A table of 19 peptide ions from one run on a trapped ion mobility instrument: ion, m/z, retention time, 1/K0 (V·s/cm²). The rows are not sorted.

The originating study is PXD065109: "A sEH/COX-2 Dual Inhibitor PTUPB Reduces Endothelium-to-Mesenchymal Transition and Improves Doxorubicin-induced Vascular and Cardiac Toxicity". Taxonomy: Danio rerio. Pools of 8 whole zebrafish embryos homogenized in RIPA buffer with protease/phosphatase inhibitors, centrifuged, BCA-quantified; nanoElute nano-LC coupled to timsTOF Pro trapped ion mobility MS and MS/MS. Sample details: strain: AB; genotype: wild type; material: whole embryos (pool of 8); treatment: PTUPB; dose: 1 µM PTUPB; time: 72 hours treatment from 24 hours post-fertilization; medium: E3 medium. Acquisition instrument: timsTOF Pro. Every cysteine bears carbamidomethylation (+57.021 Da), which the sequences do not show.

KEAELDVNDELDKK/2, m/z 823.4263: 27.3 min, 1/K0 1.031
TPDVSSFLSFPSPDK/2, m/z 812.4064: 66.9 min, 1/K0 1.019
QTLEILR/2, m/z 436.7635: 34.9 min, 1/K0 0.793
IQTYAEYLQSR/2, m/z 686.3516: 54.5 min, 1/K0 0.939
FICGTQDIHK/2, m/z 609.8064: 24.9 min, 1/K0 0.921
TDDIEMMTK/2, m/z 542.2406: 29.2 min, 1/K0 0.815
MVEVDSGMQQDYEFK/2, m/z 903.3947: 54.2 min, 1/K0 1.067
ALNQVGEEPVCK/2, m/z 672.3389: 25.9 min, 1/K0 0.907
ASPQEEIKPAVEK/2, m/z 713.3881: 24.7 min, 1/K0 0.971
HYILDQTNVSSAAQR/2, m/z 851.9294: 62.2 min, 1/K0 1.062
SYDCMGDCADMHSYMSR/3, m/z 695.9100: 59.7 min, 1/K0 0.833
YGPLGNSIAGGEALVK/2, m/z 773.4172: 61.6 min, 1/K0 1.029
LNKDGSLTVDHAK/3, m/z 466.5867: 20.5 min, 1/K0 0.765
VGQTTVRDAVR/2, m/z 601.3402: 21.4 min, 1/K0 0.906
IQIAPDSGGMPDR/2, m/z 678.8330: 49.6 min, 1/K0 0.917
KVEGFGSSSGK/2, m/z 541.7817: 18.8 min, 1/K0 0.837
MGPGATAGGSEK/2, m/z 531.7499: 18.3 min, 1/K0 0.829
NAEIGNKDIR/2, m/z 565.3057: 20.5 min, 1/K0 0.883
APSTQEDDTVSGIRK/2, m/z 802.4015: 22.4 min, 1/K0 0.999